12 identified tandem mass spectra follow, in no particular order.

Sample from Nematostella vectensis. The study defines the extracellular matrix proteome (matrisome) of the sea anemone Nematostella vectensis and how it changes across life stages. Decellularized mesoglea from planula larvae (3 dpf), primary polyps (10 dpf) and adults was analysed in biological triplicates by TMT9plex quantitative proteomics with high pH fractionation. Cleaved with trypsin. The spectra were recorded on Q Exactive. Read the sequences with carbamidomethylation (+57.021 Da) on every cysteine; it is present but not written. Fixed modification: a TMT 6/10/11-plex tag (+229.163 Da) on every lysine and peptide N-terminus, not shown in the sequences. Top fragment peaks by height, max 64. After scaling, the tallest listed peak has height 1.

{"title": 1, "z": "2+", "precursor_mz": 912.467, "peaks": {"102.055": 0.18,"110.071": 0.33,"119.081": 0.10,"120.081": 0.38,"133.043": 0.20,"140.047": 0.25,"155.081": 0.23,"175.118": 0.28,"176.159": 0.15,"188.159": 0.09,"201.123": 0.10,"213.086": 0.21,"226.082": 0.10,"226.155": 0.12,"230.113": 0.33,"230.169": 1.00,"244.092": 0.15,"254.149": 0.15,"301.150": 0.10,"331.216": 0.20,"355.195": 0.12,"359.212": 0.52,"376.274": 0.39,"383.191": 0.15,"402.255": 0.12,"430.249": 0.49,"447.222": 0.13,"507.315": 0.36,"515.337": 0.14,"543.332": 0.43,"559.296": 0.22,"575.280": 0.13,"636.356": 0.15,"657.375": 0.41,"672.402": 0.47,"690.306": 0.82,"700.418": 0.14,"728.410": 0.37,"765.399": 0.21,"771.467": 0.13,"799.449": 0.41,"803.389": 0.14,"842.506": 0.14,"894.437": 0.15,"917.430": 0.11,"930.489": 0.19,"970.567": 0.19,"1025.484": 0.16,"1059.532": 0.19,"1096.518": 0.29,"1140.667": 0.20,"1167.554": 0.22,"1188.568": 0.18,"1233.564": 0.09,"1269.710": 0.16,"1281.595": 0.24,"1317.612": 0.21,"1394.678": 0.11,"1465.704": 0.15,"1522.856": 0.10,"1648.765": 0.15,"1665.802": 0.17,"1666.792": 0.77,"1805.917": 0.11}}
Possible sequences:
#1 EALNAAMEEEMK	0.99
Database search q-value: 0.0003 | Protein's organism: Nematostella vectensis
Fragment ions: Imm-E at 102.06; whole tag at 230.17; a(1) at 331.22; b(1) at 359.21; y(1) at 376.27; a(2) at 402.26; b(2) at 430.25; y(2) at 507.32; a(3) at 515.34; b(3) at 543.33; y(8)-H2O^2 at 575.28; y(3) at 636.36; b(4) at 657.38; a(5) at 700.42; b(5) at 728.41; y(4) at 765.40; b(6) at 799.45; y(5) at 894.44; b(7) at 930.49; y(6) at 1025.48; b(8) at 1059.53; y(7) at 1096.52; y(8) at 1167.55; b(9) at 1188.57; y(9) at 1281.60; b(10) at 1317.61; y(10) at 1394.68

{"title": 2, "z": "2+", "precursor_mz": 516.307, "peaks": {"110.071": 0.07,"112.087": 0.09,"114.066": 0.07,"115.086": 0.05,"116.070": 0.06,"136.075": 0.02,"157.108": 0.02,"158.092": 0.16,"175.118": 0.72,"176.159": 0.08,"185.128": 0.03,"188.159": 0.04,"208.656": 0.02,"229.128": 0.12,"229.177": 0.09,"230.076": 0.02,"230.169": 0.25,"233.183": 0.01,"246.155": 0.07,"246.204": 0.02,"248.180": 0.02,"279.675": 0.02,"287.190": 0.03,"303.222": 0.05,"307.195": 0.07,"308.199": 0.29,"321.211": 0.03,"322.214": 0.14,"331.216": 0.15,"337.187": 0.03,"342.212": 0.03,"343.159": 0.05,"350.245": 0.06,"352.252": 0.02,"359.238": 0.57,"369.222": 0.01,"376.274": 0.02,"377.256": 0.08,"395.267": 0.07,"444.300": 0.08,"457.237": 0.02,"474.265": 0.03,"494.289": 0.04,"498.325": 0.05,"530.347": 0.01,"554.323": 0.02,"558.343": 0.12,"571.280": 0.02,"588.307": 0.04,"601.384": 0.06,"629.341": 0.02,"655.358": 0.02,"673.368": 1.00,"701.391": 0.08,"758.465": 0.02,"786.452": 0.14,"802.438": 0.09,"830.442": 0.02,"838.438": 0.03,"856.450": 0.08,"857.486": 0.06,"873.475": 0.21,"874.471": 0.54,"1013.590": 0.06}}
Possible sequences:
#1 TLNDIAR	0.99
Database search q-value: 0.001 | Protein's organism: Nematostella vectensis
Fragment ions: Imm-R-NH3 at 112.09; y(1)-H2O at 157.11; y(1)-NH3 at 158.09; y(1) at 175.12; int IA at 185.13; y(2)-NH3 at 229.13; int ND at 230.08; whole tag at 230.17; y(2) at 246.16; a(1) at 303.22; b(1) at 331.22; y(3)-NH3 at 342.21; int LND at 343.16; y(3) at 359.24; b(2) at 444.30; y(4)-NH3 at 457.24; y(4) at 474.27; a(3) at 530.35; b(3) at 558.34; y(5)-NH3 at 571.28; y(5) at 588.31; b(4)-H2O at 655.36; b(4) at 673.37; y(6) at 701.39; b(5) at 786.45; b(6) at 857.49

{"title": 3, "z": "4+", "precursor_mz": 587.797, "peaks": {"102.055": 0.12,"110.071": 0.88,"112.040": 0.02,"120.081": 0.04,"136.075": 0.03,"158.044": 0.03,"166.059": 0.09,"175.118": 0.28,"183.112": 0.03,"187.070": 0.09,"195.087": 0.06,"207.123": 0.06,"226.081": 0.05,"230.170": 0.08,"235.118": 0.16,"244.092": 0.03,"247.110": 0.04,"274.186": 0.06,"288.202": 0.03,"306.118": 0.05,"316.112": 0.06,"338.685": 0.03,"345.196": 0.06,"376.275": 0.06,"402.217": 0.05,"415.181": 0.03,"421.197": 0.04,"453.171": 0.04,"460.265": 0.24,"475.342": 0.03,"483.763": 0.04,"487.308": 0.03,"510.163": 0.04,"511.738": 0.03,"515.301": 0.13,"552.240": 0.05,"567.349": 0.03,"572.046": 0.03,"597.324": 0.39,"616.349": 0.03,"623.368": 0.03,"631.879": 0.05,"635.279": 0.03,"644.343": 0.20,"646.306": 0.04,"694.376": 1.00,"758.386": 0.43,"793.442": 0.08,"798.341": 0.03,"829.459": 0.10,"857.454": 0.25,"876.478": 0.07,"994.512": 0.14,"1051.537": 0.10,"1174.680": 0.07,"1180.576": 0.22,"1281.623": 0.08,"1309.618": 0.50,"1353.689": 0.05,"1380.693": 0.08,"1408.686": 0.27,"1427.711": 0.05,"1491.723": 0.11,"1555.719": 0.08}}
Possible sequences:
#1 DGLENVHGEEVM[Oxidation]VPHWVR	0.99
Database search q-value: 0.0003 | Protein's organism: Nematostella vectensis
Fragment ions: Imm-E at 102.06; Imm-H at 110.07; y(1) at 175.12; int GE at 187.07; int HG at 195.09; int PH-CO at 207.12; int EN-H2O at 226.08; whole tag at 230.17; int PH at 235.12; int EN at 244.09; int VM[Oxidation] at 247.11; y(2) at 274.19; int GEE at 316.11; b(1) at 345.20; b(2) at 402.22; int GEEV at 415.18; int PHW at 421.20; int HGEE at 453.17; y(3) at 460.27; a(3) at 487.31; b(3) at 515.30; y(4) at 597.32; a(4) at 616.35; b(4) at 644.34; b(10)-H2O^2 at 646.31; y(5) at 694.38; b(5) at 758.39; y(6) at 793.44; a(6) at 829.46; b(6) at 857.45; y(7)-CH4SO at 876.48; b(7) at 994.51; b(8) at 1051.54; b(9) at 1180.58; a(10) at 1281.62; b(10) at 1309.62; a(11) at 1380.69; b(11) at 1408.69; y(12)-CH4SO at 1427.71; y(12) at 1491.72; b(12) at 1555.72

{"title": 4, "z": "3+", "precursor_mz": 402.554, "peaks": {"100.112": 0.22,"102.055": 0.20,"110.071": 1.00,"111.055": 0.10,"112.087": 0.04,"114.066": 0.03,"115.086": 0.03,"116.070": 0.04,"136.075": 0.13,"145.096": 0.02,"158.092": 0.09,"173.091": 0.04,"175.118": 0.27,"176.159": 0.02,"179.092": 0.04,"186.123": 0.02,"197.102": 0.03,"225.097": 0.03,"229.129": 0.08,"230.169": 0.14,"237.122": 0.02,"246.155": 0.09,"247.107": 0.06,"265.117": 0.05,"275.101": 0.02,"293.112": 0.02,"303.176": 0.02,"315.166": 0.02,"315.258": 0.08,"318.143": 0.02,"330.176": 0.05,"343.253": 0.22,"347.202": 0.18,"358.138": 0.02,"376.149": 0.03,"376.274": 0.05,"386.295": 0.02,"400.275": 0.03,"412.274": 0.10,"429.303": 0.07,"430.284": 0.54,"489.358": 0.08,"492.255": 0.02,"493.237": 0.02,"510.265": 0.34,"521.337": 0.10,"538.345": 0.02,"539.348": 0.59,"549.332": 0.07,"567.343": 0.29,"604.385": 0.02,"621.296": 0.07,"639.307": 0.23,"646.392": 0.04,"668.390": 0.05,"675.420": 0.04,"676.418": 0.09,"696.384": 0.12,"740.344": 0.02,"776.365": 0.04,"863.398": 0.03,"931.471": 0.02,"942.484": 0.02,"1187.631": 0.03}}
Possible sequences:
#1 LSHEYTAR	0.99
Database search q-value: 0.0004 | Protein's organism: Nematostella vectensis
Fragment ions: Imm-E at 102.06; Imm-H at 110.07; Imm-R-NH3 at 112.09; Imm-Y at 136.08; int TA-CO at 145.10; y(1)-NH3 at 158.09; int TA at 173.09; y(1) at 175.12; int SH-CO at 197.10; int SH at 225.10; y(2)-NH3 at 229.13; whole tag at 230.17; int YT-CO at 237.12; y(2) at 246.16; int YT-H2O at 247.11; int YT at 265.12; int EY-H2O at 275.10; int EY at 293.11; a(1) at 315.26; y(3)-NH3 at 330.18; b(1) at 343.25; y(3) at 347.20; b(2)-H2O at 412.27; b(2) at 430.28; y(4)-H2O at 492.26; y(4)-NH3 at 493.24; y(4) at 510.27; a(3) at 539.35; b(3)-H2O at 549.33; b(3) at 567.34; y(5)-H2O at 621.30; y(5) at 639.31; a(4) at 668.39; b(4) at 696.38; y(6) at 776.37; y(7) at 863.40; b(6)-H2O at 942.48

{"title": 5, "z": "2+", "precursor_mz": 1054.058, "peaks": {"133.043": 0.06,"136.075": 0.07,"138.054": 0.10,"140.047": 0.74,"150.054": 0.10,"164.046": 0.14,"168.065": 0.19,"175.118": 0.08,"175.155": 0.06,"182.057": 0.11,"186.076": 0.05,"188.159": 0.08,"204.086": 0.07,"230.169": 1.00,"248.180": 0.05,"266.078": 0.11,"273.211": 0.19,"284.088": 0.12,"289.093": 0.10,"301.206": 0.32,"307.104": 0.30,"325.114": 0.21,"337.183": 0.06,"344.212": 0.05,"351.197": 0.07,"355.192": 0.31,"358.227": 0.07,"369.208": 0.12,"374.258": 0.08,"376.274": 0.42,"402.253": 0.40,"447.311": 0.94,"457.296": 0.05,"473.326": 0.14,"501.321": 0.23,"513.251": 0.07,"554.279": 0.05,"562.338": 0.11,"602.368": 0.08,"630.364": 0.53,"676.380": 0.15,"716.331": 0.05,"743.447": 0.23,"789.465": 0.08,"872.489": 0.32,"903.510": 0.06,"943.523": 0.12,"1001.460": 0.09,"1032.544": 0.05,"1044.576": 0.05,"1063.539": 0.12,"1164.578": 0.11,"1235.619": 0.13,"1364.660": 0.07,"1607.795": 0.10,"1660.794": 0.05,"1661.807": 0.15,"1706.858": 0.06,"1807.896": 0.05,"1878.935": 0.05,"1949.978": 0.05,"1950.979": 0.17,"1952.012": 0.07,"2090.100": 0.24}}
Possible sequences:
#1 ATVELEATCNLNDAK	0.99
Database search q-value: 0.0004 | Protein's organism: Nematostella vectensis
Fragment ions: Imm-C(cam) at 133.04; whole tag at 230.17; a(1) at 273.21; b(1) at 301.21; a(2) at 374.26; y(1) at 376.27; b(2) at 402.25; y(2) at 447.31; a(3) at 473.33; b(3) at 501.32; y(3) at 562.34; a(4) at 602.37; b(4) at 630.36; y(4) at 676.38; b(5) at 743.45; y(5) at 789.47; b(6) at 872.49; y(6) at 903.51; b(7) at 943.52; b(8) at 1044.58; y(7) at 1063.54; y(8) at 1164.58; y(9) at 1235.62; y(10) at 1364.66; b(13) at 1660.79

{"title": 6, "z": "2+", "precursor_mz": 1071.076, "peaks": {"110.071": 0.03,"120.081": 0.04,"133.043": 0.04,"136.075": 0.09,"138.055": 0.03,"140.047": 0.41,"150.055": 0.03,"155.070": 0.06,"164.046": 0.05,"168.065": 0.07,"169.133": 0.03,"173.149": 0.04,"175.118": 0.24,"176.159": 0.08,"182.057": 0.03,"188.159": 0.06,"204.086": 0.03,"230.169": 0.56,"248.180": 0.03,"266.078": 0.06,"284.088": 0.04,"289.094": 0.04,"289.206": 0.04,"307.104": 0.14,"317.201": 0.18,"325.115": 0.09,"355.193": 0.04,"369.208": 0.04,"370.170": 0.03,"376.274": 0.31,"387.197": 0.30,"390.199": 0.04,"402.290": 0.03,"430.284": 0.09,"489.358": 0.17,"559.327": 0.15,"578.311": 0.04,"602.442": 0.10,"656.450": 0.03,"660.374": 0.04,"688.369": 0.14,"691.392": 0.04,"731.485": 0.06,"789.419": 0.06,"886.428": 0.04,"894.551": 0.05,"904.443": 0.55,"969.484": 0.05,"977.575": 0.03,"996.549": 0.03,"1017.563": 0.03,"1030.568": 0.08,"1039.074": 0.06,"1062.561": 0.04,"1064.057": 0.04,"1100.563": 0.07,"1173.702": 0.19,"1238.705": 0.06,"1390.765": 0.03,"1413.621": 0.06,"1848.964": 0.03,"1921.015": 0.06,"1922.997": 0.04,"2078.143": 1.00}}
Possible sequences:
#1 SLEETDPVM[Oxidation]YEILK	0.99
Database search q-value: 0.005 | Protein's organism: Nematostella vectensis
Fragment ions: Imm-Y at 136.08; whole tag at 230.17; a(1) at 289.21; b(1) at 317.20; y(1) at 376.27; a(2) at 402.29; b(2) at 430.28; y(2) at 489.36; b(3) at 559.33; y(3) at 602.44; a(4) at 660.37; b(4) at 688.37; y(4) at 731.49; b(5) at 789.42; b(6)-H2O at 886.43; y(5) at 894.55; b(6) at 904.44; p-CH4SO^2 at 1039.07; p-NH3^2 at 1062.56; b(8) at 1100.56; y(8)-CH4SO at 1173.70

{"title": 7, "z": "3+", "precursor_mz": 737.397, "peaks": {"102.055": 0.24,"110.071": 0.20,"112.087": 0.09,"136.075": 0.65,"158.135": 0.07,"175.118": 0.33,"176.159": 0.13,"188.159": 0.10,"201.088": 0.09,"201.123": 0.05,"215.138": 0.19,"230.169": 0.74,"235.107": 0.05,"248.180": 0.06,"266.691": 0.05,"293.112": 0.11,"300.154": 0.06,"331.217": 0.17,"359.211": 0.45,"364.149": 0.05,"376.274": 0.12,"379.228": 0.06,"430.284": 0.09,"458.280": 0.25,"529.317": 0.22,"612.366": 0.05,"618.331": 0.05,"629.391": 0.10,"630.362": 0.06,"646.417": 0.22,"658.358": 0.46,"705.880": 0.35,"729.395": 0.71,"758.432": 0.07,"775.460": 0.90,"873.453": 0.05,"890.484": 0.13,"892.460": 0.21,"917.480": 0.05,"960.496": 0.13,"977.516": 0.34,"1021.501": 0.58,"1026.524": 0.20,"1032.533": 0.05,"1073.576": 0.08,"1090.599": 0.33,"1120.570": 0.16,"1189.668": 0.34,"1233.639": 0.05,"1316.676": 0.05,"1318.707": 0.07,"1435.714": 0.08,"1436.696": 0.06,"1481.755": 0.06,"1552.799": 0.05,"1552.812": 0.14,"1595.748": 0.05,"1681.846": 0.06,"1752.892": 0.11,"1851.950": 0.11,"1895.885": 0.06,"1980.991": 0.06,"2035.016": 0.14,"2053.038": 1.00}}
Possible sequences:
#1 EVAEAYEVLSDENKR	0.99
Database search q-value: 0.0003 | Protein's organism: Nematostella vectensis
Fragment ions: Imm-E at 102.06; Imm-R-NH3 at 112.09; Imm-Y at 136.08; y(1) at 175.12; int AE at 201.09; int LS at 201.12; whole tag at 230.17; int AY at 235.11; y(2)^2 at 266.69; int YE at 293.11; int VAE at 300.15; a(1) at 331.22; b(1) at 359.21; int EAY at 364.15; y(4)-H2O^2 at 379.23; a(2) at 430.28; b(2) at 458.28; b(3) at 529.32; y(3)-NH3 at 629.39; a(4) at 630.36; y(3) at 646.42; b(4) at 658.36; b(5) at 729.40; y(4)-NH3 at 758.43; y(4) at 775.46; y(5)-NH3 at 873.45; y(5) at 890.48; b(6) at 892.46; y(14)-H2O^2 at 917.48; y(6)-NH3 at 960.50; y(6) at 977.52; b(7) at 1021.50; y(7)-NH3 at 1073.58; y(7) at 1090.60; b(8) at 1120.57; y(8) at 1189.67; y(9) at 1318.71; b(11) at 1435.71; y(11) at 1552.81; y(12) at 1681.85; y(13) at 1752.89; y(14) at 1851.95

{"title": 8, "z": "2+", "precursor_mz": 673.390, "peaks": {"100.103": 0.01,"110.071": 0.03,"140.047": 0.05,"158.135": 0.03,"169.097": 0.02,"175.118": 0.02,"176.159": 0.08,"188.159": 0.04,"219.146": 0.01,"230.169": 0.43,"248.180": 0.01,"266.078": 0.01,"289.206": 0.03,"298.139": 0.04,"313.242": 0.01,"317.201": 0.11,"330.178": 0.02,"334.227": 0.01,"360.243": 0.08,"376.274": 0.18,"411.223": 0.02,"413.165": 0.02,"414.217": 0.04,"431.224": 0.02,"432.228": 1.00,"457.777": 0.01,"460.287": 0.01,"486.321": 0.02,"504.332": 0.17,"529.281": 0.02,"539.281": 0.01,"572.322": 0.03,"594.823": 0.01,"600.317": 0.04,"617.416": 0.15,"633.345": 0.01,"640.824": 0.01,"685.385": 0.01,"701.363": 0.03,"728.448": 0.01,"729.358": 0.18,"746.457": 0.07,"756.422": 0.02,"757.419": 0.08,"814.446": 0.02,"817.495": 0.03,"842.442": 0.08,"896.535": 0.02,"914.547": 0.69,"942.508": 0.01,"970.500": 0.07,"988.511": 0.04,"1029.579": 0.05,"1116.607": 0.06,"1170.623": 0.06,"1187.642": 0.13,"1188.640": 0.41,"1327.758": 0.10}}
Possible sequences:
#1 SDPAEIQK	0.99
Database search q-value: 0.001 | Protein's organism: Nematostella vectensis
Fragment ions: int PA at 169.10; whole tag at 230.17; a(1) at 289.21; int PAE at 298.14; b(1) at 317.20; y(1) at 376.27; int PAEI at 411.22; int DPAE at 413.17; b(2)-H2O at 414.22; b(2) at 432.23; y(6)^2 at 457.78; y(2)-H2O at 486.32; y(2) at 504.33; b(3) at 529.28; int PAEIQ at 539.28; a(4) at 572.32; b(4) at 600.32; y(3) at 617.42; a(5) at 701.36; y(4)-H2O at 728.45; b(5) at 729.36; y(4) at 746.46; a(6) at 814.45; y(5) at 817.50; b(6) at 842.44; y(6)-H2O at 896.54; y(6) at 914.55; a(7) at 942.51; b(7) at 970.50; y(7) at 1029.58

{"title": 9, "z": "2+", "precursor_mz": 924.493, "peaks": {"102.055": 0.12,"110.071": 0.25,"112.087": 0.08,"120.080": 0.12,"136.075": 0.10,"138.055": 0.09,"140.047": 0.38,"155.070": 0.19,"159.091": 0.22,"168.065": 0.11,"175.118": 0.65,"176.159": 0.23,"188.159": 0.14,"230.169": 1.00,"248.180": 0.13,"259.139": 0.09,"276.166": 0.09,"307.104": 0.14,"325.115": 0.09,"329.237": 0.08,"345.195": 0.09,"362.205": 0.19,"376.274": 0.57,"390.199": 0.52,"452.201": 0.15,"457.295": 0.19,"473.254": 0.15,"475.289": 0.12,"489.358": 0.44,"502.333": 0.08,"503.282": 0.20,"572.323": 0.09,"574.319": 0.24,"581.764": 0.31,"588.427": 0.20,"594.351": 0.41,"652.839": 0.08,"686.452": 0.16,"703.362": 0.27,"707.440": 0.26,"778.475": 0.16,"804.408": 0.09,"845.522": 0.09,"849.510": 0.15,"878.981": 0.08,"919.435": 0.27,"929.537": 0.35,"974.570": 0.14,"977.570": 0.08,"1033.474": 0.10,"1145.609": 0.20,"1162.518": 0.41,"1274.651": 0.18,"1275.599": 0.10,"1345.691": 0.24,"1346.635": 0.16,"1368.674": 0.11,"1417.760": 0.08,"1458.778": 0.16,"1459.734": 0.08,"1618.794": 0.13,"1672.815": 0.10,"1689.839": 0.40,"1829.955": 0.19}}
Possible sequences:
#1 CLAETDNEIALLTR	0.99
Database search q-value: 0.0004 | Protein's organism: Nematostella vectensis
Fragment ions: Imm-E at 102.06; Imm-R-NH3 at 112.09; y(1) at 175.12; whole tag at 230.17; y(2)-NH3 at 259.14; y(2) at 276.17; a(1) at 362.21; b(1) at 390.20; a(2) at 475.29; y(4) at 502.33; b(2) at 503.28; b(3) at 574.32; y(6) at 686.45; b(4) at 703.36; b(5) at 804.41; b(6) at 919.44; y(8) at 929.54; b(7) at 1033.47; y(10) at 1145.61; b(8) at 1162.52; y(11) at 1274.65; b(9) at 1275.60; y(12) at 1345.69; b(10) at 1346.64; y(13) at 1458.78; b(11) at 1459.73

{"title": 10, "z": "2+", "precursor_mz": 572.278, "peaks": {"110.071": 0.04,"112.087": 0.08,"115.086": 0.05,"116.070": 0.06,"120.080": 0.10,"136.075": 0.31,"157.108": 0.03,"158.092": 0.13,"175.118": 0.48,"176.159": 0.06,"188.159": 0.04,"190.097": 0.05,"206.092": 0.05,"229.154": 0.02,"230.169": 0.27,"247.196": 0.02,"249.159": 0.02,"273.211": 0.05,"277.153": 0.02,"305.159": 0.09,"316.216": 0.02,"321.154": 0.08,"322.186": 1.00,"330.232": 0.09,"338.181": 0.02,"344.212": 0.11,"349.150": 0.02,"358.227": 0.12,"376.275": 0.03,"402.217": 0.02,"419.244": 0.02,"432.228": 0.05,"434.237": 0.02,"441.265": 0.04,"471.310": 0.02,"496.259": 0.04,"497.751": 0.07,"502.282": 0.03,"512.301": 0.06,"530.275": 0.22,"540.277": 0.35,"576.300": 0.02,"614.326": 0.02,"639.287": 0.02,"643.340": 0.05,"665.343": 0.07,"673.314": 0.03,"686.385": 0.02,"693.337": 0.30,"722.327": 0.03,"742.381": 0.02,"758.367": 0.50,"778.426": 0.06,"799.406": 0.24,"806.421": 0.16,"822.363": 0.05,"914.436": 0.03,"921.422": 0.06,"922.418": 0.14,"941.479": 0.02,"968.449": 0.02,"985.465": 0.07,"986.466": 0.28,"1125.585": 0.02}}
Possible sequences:
#1 QM[Oxidation]AMDFR	0.98
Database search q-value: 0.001 | Protein's organism: Nematostella vectensis
Fragment ions: Imm-R-NH3 at 112.09; Imm-F at 120.08; y(1)-H2O at 157.11; y(1)-NH3 at 158.09; y(1) at 175.12; whole tag at 230.17; y(2)-NH3 at 305.16; y(2) at 322.19; a(1) at 330.23; b(1) at 358.23; b(2)-CH4SO at 441.27; b(3)-CH4SO at 512.30; p-CH4SO^2 at 540.28; b(3) at 576.30; y(5) at 639.29; b(4)-CH4SO at 643.34; y(6)-CH4SO at 722.33; b(5)-CH4SO at 758.37; b(5) at 822.36

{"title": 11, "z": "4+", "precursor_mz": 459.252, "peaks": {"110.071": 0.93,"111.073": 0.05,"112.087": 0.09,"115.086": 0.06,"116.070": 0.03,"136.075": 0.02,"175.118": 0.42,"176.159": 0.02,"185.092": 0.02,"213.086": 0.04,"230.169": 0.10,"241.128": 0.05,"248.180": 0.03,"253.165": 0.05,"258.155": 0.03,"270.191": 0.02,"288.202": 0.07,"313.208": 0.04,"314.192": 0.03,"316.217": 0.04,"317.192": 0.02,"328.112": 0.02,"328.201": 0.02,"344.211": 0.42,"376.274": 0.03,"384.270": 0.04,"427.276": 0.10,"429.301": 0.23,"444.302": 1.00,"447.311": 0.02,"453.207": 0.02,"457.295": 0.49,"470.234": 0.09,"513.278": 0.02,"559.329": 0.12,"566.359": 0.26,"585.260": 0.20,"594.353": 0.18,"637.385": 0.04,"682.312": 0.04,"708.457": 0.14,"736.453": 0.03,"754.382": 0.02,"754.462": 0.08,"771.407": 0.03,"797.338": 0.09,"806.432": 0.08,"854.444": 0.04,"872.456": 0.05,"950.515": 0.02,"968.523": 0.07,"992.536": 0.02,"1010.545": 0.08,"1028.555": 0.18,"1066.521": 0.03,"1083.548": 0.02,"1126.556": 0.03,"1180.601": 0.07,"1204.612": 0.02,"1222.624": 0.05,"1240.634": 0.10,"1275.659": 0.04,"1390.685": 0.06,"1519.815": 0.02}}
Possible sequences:
#1 NLHPDTRPDDLRR	0.98
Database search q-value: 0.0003 | Protein's organism: Nematostella vectensis
Fragment ions: Imm-H at 110.07; Imm-H isotope at 111.07; Imm-R-NH3 at 112.09; y(1) at 175.12; int PD-CO at 185.09; int PD at 213.09; whole tag at 230.17; int TR at 258.16; int LR at 270.19; y(2)-H2O at 313.21; y(2)-NH3 at 314.19; a(1) at 316.22; int PDD at 328.11; b(1) at 344.21; y(3)-NH3 at 427.28; a(2) at 429.30; y(3) at 444.30; b(2) at 457.30; int PDTR at 470.23; y(4) at 559.33; a(3) at 566.36; b(3) at 594.35; int PDTRPD at 682.31; y(6)-NH3 at 754.38; y(6) at 771.41; b(5) at 806.43; y(8)-H2O at 1010.55; y(8) at 1028.56; y(9)-NH3 at 1126.56; y(10)-H2O at 1222.62; y(10) at 1240.63; b(9) at 1275.66; b(10) at 1390.69

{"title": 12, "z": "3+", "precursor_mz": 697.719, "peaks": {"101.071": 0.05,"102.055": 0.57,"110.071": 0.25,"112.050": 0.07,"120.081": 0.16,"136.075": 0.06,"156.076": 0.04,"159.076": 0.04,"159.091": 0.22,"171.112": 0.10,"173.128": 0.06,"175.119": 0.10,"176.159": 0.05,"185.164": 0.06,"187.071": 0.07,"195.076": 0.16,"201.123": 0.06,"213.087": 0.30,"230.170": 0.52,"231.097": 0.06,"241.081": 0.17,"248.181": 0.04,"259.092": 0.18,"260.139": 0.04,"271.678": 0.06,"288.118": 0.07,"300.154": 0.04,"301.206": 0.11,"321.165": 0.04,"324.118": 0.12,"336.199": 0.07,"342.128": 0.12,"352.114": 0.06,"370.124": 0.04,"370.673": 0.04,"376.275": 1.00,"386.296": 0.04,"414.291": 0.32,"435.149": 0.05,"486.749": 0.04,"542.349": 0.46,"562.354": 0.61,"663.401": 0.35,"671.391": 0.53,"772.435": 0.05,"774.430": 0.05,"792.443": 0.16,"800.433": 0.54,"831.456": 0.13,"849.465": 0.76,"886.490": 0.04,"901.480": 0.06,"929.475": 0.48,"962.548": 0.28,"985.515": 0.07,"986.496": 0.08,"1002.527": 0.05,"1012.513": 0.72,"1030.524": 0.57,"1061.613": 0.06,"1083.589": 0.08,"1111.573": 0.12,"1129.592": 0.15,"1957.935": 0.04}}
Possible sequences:
#1 AIQEEETVIGETWK	0.99
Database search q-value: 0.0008 | Protein's organism: Nematostella vectensis
Fragment ions: Imm-Q at 101.07; Imm-E at 102.06; int GE-CO at 159.08; Imm-W at 159.09; int IG at 171.11; int TV-CO at 173.13; int GE at 187.07; int TV at 201.12; int ET-H2O at 213.09; whole tag at 230.17; int ET at 231.10; int EE-H2O at 241.08; int EE at 259.09; int GET at 288.12; int IGE at 300.15; b(1) at 301.21; y(1) at 376.28; a(2) at 386.30; b(2) at 414.29; b(3) at 542.35; y(2) at 562.35; y(3) at 663.40; b(4) at 671.39; a(5) at 772.44; y(4)-H2O at 774.43; y(4) at 792.44; b(5) at 800.43; y(5)-H2O at 831.46; y(5) at 849.47; a(6) at 901.48; b(6) at 929.48; y(6) at 962.55; a(7) at 1002.53; b(7)-H2O at 1012.51; b(7) at 1030.52; y(7) at 1061.61; b(8)-H2O at 1111.57; b(8) at 1129.59